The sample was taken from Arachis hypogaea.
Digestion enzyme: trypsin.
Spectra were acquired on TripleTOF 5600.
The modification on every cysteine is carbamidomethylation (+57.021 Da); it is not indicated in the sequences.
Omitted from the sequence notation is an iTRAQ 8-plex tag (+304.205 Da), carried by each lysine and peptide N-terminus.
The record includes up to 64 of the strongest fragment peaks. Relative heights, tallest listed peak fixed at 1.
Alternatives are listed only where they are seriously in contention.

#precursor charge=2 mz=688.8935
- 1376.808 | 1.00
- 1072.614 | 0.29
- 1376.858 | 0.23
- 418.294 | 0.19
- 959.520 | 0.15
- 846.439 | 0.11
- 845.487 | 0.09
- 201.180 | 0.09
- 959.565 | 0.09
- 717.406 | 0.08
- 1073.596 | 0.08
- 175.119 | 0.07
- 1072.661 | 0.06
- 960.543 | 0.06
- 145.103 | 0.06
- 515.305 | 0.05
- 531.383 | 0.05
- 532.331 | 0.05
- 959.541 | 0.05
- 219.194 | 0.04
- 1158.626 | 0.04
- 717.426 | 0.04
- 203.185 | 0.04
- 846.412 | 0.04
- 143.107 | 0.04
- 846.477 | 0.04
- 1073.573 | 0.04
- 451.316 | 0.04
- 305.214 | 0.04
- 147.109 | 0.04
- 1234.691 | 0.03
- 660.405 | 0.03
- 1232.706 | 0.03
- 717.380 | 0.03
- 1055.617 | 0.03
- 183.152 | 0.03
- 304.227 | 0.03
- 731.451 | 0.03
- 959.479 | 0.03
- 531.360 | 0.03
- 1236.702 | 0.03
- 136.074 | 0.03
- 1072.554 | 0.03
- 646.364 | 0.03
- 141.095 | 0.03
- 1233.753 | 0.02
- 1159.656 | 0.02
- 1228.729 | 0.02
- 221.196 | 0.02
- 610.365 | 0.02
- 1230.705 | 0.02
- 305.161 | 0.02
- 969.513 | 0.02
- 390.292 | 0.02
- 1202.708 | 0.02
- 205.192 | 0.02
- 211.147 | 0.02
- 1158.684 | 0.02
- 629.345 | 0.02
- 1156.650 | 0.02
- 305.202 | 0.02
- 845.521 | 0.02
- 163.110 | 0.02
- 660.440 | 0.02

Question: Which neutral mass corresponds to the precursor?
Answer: M = (m/z − 1.00728) × 2 = 1375.772 Da.

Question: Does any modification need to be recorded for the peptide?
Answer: Modifications to report: none.

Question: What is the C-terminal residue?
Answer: The residue is arginine (R).

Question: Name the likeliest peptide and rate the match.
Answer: LIEANPLFR
Reliability: confident, 99%
Other contenders: none close

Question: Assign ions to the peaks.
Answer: 175.119 [y1]; 532.331 [y4]; 646.364 [y5]; 717.406 [y6]; 846.439 [y7]; 959.541 [y8]; 418.294 [b1]; 531.383 [b2]; 660.440 [b3]; 731.451 [b4]; 845.487 [b5]; 1055.617 [b7]; 1202.708 [b8]; 305.161 [y2-NH3]; 515.305 [y4-NH3]; 629.345 [y5-NH3]; 390.292 [a1]; 1376.808 [precursor]; 305.214 [intact tag]

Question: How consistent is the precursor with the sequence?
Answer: The calculated value is m/z 688.9138, and the resulting error is -29.5 ppm.

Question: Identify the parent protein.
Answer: CTLH domain-containing protein (Ahy_A02g006296, A0A445E9T9), residues 264 to 272 (shared; other genes: 5).

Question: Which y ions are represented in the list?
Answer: y1, y4, y5, y6, y7 and y8.